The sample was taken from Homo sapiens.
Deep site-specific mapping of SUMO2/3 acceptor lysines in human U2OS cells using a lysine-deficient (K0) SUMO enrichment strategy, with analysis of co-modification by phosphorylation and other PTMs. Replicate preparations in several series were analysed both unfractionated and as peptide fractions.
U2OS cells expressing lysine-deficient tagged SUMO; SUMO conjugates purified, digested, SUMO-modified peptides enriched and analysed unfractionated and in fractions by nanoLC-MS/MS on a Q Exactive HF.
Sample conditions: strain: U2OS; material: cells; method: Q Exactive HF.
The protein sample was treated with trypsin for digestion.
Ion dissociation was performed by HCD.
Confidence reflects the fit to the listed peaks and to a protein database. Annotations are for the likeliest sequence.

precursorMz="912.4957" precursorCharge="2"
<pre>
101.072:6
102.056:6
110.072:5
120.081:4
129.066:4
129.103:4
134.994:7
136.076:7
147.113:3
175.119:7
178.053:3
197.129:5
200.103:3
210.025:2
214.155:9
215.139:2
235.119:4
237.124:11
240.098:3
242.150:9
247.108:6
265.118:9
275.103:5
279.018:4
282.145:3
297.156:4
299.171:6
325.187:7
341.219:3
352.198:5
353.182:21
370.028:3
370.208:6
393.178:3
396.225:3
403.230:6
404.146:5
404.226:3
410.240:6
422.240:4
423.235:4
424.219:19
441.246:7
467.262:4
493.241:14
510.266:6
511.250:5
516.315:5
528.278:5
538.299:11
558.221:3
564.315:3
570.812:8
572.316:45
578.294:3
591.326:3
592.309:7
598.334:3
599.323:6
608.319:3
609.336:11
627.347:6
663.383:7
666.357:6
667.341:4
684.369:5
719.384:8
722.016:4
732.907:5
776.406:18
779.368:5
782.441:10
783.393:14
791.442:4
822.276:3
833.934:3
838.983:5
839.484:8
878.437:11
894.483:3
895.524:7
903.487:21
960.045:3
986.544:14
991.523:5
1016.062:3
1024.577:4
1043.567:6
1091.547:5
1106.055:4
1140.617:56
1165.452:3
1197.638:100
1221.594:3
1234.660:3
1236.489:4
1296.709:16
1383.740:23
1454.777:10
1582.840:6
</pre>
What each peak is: 175.119 = y1 +R; 404.226 = y3 +TQ; 572.316 = y5 +PA; 719.384 = y6 +F; 776.406 = y7 +G; 986.544 = y9 +PL; 1043.567 = y10 +G; 1140.617 = y11 +P; 570.812 = y11^2; 1197.638 = y12 +G; 599.323 = y12^2; 1296.709 = y13 +V; 1383.740 = y14 +S; 1454.777 = y15 +A; 1582.840 = y17 +GA; 242.150 = b2 +QL; 299.171 = b3 +G; 370.208 = b4 +A; 441.246 = b5 +A; 528.278 = b6 +S; 627.347 = b7 +V; 684.369 = b8 +G; 282.145 = b3-NH3; 352.198 = b4-H2O; 353.182 = b4-NH3; 423.235 = b5-H2O; 424.219 = b5-NH3; 510.266 = b6-H2O; 511.250 = b6-NH3; 609.336 = b7-H2O; 666.357 = b8-H2O; 667.341 = b8-NH3; 1234.660 = b14-H2O; 101.072 = a1; 214.155 = a2; 903.487 = precursor-H2O^2; 129.066 = internal GA; 200.103 = internal GAA; 325.187 = internal GPLG; 422.240 = internal PGPLG; 120.081 = F immonium
Possible sequences:
* QLGAASVGPGPLGFPATQR - 99%
Modifications: none
Molecular formula: C81H130N24O24
Mass error: +4.3 ppm
Matched intensity: 63%
Bond coverage: 14 of 18
Protein: Uncharacterized protein C14orf93 (C14orf93, Q9H972)
Protein positions: 161-179
Measured neutral mass: 1822.977 Da
Residues whose order the peaks leave open: Q1-L2, P11-L12, P15-A16, T17-Q18